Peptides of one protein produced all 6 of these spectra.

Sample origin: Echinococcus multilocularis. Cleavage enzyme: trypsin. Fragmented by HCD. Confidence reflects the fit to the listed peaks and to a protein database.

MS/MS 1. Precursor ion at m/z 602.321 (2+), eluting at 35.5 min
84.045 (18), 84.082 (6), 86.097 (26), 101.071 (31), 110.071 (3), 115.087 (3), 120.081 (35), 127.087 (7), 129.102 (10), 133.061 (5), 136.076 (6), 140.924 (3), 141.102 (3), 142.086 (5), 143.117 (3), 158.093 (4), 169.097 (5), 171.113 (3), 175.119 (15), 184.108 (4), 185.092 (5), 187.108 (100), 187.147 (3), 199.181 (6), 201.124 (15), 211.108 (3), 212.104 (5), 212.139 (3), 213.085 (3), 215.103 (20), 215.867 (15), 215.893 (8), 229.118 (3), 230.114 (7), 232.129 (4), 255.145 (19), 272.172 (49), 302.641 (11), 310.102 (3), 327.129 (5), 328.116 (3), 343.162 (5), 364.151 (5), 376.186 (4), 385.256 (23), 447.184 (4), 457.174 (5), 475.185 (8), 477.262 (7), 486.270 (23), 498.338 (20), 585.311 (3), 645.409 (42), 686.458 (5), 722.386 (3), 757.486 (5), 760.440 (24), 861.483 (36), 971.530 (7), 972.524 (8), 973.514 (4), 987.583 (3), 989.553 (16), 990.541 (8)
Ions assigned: 175.119 [y1 +R]; 272.172 [y2 +P]; 385.256 [y3 +L]; 498.338 [y4 +L]; 645.409 [y5 +F]; 760.440 [y6 +D]; 861.483 [y7 +T]; 215.103 [b2 +DV]; 343.162 [b3 +Q]; 158.093 [y1-17]; 255.145 [y2-17]; 971.530 [y8-18]; 972.524 [y8-17]; 486.270 [y8-18^2+]; 187.108 [a2]; 212.104 [internal QT-18]; 230.114 [internal QT]; 364.151 [internal TDF]; 376.186 [internal DFL]; 84.045 [immonium Q-17]; 86.097 [immonium L/I]; 101.071 [immonium Q]; 120.081 [immonium F]
Best candidate: DVQTDFLLPR, probability 99%

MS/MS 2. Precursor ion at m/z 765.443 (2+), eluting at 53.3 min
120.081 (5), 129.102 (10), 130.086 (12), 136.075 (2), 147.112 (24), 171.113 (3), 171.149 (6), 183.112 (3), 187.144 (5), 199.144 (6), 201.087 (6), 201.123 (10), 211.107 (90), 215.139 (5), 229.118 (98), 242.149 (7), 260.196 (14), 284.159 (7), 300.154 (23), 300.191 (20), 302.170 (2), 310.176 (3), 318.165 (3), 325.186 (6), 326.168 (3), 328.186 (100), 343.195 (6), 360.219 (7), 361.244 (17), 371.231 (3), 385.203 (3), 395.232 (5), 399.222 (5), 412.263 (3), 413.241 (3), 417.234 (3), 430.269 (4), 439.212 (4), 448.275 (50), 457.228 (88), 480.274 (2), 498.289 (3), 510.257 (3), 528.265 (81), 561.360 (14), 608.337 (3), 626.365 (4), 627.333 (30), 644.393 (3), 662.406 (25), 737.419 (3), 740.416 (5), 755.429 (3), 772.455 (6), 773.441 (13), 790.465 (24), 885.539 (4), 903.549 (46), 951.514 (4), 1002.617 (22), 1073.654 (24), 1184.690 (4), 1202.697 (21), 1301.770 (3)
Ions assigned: 147.112 [y1 +K]; 260.196 [y2 +L]; 361.244 [y3 +T]; 448.275 [y4 +S]; 561.360 [y5 +L]; 662.406 [y6 +T]; 790.465 [y7 +Q]; 903.549 [y8 +L]; 1002.617 [y9 +V]; 1073.654 [y10 +A]; 1202.697 [y11 +E]; 1301.770 [y12 +V]; 229.118 [b2 +[+42.0106]-SV]; 328.186 [b3 +V]; 457.228 [b4 +E]; 528.265 [b5 +A]; 627.333 [b6 +V]; 740.416 [b7 +L]; 129.102 [y1-18]; 130.086 [y1-17]; 430.269 [y4-18]; 644.393 [y6-18]; 772.455 [y7-18]; 773.441 [y7-17]; 885.539 [y8-18]; 1184.690 [y11-18]; 211.107 [b2-18]; 310.176 [b3-18]; 510.257 [b5-18]; 951.514 [b9-18]; 201.123 [a2]; 300.191 [a3]; 171.113 [internal AV]; 171.149 [internal VV-28]; 187.144 [internal TL-28]; 199.144 [internal VV]; 201.087 [internal EA]; 215.139 [internal TL]; 242.149 [internal LQ]; 284.159 [internal TLS-18]; 300.154 [internal VEA]; 302.170 [internal TLS]; 325.186 [internal LQT-18]; 343.195 [internal LQT]; 399.222 [internal VVEA]; 413.241 [internal EAVL]
Best candidate: [+42.0106]-SVVEAVLQTLSTLK, probability 99%

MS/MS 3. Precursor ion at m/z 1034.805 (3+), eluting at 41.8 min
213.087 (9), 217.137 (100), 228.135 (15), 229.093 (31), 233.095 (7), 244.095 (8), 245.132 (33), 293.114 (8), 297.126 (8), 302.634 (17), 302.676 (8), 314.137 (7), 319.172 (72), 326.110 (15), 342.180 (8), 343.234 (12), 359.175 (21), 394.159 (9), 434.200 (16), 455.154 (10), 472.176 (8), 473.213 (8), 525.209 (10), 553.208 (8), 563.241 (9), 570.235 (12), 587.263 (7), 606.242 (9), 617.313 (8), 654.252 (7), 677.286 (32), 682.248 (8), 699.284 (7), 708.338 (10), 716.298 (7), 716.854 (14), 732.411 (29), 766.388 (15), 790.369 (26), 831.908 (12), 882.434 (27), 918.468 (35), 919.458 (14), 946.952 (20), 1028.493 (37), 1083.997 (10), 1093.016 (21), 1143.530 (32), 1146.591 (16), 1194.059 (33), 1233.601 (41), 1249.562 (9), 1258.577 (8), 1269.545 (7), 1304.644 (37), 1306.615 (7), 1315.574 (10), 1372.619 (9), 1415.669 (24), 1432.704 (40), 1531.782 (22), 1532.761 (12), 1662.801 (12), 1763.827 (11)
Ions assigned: 319.172 [y3 +GSR]; 434.200 [y4 +D]; 563.241 [y5 +E]; 677.286 [y6 +N]; 790.369 [y7 +L]; 918.468 [y8 +K]; 1233.601 [y11 +SLD]; 617.313 [y11^2+]; 1304.644 [y12 +A]; 1432.704 [y13 +Q]; 716.854 [y13^2+]; 1531.782 [y14 +V]; 766.388 [y14^2+]; 1662.801 [y15 +M]; 831.908 [y15^2+]; 882.434 [y16^2+ +T]; 946.952 [y17^2+ +E]; 1028.493 [y18^2+ +Y]; 1093.016 [y19^2+ +E]; 1143.530 [y20^2+ +T]; 1194.059 [y21^2+ +T]; 1258.577 [y22^2+ +E]; 1372.619 [y24^2+ +NN]; 245.132 [b2 +ML]; 359.175 [b3 +N]; 473.213 [b4 +N]; 587.263 [b5 +N]; 716.298 [b6 +E]; 1415.669 [y13-17]; 708.338 [y13-17^2+]; 1083.997 [y19-18^2+]; 1249.562 [y22-18^2+]; 570.235 [b5-17]; 699.284 [b6-17]; 217.137 [a2]; 228.135 [internal LN]; 229.093 [internal NN]; 233.095 [internal TM]; 244.095 [internal NE]; 293.114 [internal EY]; 342.180 [internal LNN]; 394.159 [internal TEY]; 472.176 [internal NNNE]
Best candidate: MLNNNETTEYETMVQASLDKLNEDGSR, probability 99%

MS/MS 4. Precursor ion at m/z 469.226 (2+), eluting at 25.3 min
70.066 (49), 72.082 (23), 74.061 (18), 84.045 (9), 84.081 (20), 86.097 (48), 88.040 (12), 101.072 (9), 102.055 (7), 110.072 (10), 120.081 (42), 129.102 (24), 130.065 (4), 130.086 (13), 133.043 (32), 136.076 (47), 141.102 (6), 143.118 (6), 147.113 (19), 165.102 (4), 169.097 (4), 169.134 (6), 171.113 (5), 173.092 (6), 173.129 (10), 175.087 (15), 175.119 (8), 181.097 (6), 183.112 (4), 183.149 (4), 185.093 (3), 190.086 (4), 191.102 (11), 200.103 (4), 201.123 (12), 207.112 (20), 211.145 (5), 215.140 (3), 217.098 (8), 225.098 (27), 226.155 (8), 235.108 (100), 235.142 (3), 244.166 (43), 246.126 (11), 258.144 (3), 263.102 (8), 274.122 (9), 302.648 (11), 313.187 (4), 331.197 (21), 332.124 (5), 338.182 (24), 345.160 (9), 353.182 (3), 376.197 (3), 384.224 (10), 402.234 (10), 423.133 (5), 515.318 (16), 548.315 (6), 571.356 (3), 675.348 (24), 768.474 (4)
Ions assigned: 147.113 [y1 +K]; 244.166 [y2 +P]; 331.197 [y3 +S]; 402.234 [y4 +A]; 515.318 [y5 +L]; 675.348 [y6 +C[+57.0215]]; 338.182 [y6^2+]; 263.102 [b2 +DF]; 423.133 [b3 +C[+57.0215]]; 129.102 [y1-18]; 130.086 [y1-17]; 226.155 [y2-18]; 313.187 [y3-18]; 384.224 [y4-18]; 88.040 [a1]; 235.108 [a2]; 185.093 [internal SP]; 246.126 [internal C[+57.0215]L-28]; 274.122 [internal C[+57.0215]L]; 345.160 [internal C[+57.0215]LA]; 70.066 [immonium P]; 84.081 [immonium K-17]; 86.097 [immonium L/I]; 120.081 [immonium F]; 133.043 [immonium C(cam)]
Best candidate: DFC[+57.0215]LASPK, probability 99%

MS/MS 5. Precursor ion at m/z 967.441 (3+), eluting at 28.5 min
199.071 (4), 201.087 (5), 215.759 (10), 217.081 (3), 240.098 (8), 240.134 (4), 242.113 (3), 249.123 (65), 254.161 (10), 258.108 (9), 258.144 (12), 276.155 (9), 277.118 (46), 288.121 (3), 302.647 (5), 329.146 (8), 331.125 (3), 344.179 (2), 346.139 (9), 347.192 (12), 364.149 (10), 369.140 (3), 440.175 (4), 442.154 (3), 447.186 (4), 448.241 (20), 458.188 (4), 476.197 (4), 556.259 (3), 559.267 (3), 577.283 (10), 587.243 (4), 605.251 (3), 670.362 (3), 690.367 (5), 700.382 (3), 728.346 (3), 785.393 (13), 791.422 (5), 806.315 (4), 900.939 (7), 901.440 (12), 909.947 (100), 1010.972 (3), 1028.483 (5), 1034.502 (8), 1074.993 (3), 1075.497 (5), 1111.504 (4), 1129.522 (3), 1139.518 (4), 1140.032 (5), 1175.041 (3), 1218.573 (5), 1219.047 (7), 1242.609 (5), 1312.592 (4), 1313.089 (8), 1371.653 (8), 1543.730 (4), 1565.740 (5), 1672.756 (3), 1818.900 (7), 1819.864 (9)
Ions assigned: 276.155 [y2 +EK]; 347.192 [y3 +A]; 448.241 [y4 +T]; 577.283 [y5 +E]; 690.367 [y6 +L]; 791.422 [y7 +T]; 1034.502 [y9 +NE]; 1565.740 [y14]; 1818.900 [y16 +PR]; 909.947 [y16^2+]; 1010.972 [y18^2+ +SD]; 1074.993 [y19^2+ +Q]; 1139.518 [y20^2+ +E]; 1175.041 [y21^2+ +A]; 1218.573 [y22^2+ +S]; 1312.592 [y24^2+ +ST]; 277.118 [b2 +FE]; 364.149 [b3 +S]; 1313.089 [b24^2+]; 258.144 [y2-18]; 559.267 [y5-18]; 900.939 [y16-18^2+]; 901.440 [y16-17^2+]; 346.139 [b3-18]; 447.186 [b4-18]; 605.251 [b6-18]; 249.123 [a2]; 199.071 [internal ES-18]; 201.087 [internal AE]; 217.081 [internal ES]; 240.098 [internal EQ-18]; 254.161 [internal PR]; 258.108 [internal EQ]; 288.121 [internal SAE]; 329.146 [internal AEQ]; 331.125 [internal QSD]; 344.179 [internal ETL]; 1075.497 [y19^2+ M+1]
Best candidate: FESTSAEQSDPRPTAFDNETLETAEK, probability 99%

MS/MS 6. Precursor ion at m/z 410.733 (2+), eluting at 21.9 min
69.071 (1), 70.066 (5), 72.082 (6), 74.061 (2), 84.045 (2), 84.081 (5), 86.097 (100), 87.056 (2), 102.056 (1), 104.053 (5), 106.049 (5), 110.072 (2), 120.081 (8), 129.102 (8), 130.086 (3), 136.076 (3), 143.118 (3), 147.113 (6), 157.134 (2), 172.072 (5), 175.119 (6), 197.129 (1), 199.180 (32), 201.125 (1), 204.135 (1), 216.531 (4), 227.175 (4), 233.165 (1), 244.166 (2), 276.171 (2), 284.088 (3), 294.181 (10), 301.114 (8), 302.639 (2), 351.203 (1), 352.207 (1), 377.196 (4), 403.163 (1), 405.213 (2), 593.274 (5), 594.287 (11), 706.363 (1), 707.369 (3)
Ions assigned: 147.113 [y1 +K]; 294.181 [y2 +F]; 594.287 [y5 +GNE]; 707.369 [y6 +I]; 227.175 [b2 +LI]; 129.102 [y1-18]; 130.086 [y1-17]; 276.171 [y2-18]; 405.213 [y3-18]; 199.180 [a2]; 172.072 [internal GN]; 301.114 [internal GNE]; 84.045 [immonium E-18]; 84.081 [immonium K-17]; 86.097 [immonium L/I]; 87.056 [immonium N]; 102.056 [immonium E]; 120.081 [immonium F]
Best candidate: LIGNEFK, probability 98%

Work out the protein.
Serine:threonine protein phosphatase 2A 65 kDa (EmuJ_001104400, A0A068YJ33).

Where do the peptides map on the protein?
SVVEAVLQTLSTLK (2-15), FESTSAEQSDPRPTAFDNETLETAEK (16-41), LIGNEFK (218-224), MLNNNETTEYETMVQASLDKLNEDGSR (256-282), DFCLASPK (334-341), DVQTDFLLPR (342-351).

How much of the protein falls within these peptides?
That is 92 of 806 residues, so 11%.